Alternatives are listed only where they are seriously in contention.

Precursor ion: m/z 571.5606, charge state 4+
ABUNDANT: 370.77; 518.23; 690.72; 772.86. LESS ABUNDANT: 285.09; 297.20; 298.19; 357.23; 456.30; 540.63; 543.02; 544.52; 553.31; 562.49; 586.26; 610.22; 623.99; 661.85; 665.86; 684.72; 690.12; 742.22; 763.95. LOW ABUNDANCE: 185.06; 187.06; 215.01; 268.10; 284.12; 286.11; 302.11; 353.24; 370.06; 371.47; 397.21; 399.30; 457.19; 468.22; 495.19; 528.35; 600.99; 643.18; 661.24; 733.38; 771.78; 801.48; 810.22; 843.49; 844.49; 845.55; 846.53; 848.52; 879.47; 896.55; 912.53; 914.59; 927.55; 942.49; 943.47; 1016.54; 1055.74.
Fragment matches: 185.06 [y(1)], 357.23 [y(3)], 456.30 [y(4)], 297.20 [y(5)^2], 370.77 [y(6)^2], 942.49 [y(8)], 742.22 [y(13)^2], 810.22 [y(14)^2], 540.63 [y(14)^3], 586.26 [y(15)^3], 623.99 [y(16)^3], 690.72 [y(18)^3], 215.01 [b(2)], 302.11 [b(3)], 528.35 [b(5)], 801.48 [b(7)], 772.86 [b(14)^2], 914.59 [b(16)^2], 610.22 [b(16)^3], 268.10 [y(2)-H2O], 284.12 [b(3)-H2O], 397.21 [b(4)-H2O], 187.06 [a(2)], 457.19 [y(4) iso1], 943.47 [y(8) iso1]
Best match: DVSLLHK(+8)PTTQISDFHVATR(+10) (prob. 0.99)
Modified residues: a heavy SILAC label on K7 and a heavy SILAC label on R20; Monoisotopic mass: 2282.2138 Da; Mass error: -0.2 ppm; Matched intensity: 61%; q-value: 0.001; From protein: Beta-galactosidase (lacZ, P00722); Protein's organism: Escherichia coli; Neutral mass: 2282.213 Da; Order not shown by the fragments: D1-V2, P8-I12, S13-D14, A18-T19

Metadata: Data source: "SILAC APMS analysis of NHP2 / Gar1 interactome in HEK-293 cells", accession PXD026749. Material from Homo sapiens was analysed. Sample details: strain: HEK293 Flp-In T-REx; material: GFP-Trap immunoprecipitate from whole-cell extract; treatment: doxycycline induction of GFP-tagged bait; time: 3 h induction; extract: SDS-PAGE gel slices, in-gel trypsin digest; mixed silac conditions: parental control cells (light), GFP-NHP2 (medium), GFP-GAR1 (heavy). Proteins were cut into peptides with trypsin. Instrument used: LTQ Orbitrap Elite. The fragment scans are low resolution (about ±0.5 m/z).